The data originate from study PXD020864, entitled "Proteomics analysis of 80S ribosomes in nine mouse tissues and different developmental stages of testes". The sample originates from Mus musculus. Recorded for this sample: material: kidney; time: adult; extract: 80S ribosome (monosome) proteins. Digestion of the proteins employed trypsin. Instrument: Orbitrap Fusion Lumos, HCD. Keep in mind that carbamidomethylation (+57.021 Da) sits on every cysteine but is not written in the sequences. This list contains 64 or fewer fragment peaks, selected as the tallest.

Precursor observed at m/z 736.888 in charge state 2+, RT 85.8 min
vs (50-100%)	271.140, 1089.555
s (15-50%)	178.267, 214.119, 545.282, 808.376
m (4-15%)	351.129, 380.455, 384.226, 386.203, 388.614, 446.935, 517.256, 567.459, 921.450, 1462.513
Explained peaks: 1089.555 y10+ | 271.140 b3+ | 545.282 y10++ | 808.376 y7+ | 214.119 b2+ | 384.226 b4+ | 921.450 y8+ | 517.256 y4+
Best hit: [Carbamyl]-AVGIPALGFSPMNR
Estimated probability: 40%
Alternative assignments: none
Observed mass: 1471.761 Da